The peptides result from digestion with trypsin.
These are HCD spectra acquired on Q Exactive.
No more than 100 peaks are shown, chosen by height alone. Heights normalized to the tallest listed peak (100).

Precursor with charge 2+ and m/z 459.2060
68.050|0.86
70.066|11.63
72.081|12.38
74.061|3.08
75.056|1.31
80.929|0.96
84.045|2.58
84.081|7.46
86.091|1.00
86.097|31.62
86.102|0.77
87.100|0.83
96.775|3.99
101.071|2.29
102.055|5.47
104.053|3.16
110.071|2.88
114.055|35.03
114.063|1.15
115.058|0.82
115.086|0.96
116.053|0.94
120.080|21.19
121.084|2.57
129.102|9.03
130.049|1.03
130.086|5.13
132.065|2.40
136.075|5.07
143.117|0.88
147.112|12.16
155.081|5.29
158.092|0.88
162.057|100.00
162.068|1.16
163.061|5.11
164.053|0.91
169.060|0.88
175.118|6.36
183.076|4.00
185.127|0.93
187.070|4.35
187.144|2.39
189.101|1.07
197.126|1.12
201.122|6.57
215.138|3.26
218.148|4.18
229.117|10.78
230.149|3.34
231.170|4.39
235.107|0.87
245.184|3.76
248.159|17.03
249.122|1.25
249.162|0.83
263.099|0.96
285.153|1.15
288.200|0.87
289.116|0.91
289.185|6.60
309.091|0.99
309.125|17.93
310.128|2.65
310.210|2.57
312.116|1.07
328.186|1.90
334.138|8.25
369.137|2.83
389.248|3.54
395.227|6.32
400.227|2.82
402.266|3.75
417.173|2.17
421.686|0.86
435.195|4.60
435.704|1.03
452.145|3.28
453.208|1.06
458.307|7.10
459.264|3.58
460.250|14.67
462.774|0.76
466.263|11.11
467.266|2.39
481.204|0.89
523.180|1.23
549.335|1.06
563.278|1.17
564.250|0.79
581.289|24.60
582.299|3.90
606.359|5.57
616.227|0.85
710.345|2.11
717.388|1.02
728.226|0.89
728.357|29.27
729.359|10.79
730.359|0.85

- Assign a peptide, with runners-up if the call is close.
  [+42.0106]-M[+15.9949]FDAFTK (confidence 0.99)

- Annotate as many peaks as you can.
  74.061 Imm-T | 84.081 Imm-K-NH3 | 104.053 Imm-M | 120.080 Imm-F | 121.084 Imm-F isotope | 129.102 y1-H2O | 130.086 y1-NH3 | 147.112 y1 | 162.057 a1 | 163.061 a1 isotope | 187.070 int. DA | 230.149 y2-H2O | 235.107 int. FD-CO | 248.159 y2 | 249.122 int. FT | 249.162 y2 isotope | 263.099 int. FD | 309.125 a2 | 310.128 a2 isotope | 334.138 int. FDA | 395.227 y3 | 452.145 b3 | 466.263 y4 | 467.266 y4 isotope | 481.204 int. FDAF | 523.180 b4 | 563.278 y5-H2O | 581.289 y5 | 710.345 y6-H2O | 728.357 y6 | 729.359 y6 isotope | 730.359 y6 2nd isotope

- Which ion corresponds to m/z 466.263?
  The ion y4 accounts for m/z 466.263: the last 4 residues (AFTK), charge 1+.

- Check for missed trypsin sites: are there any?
  None.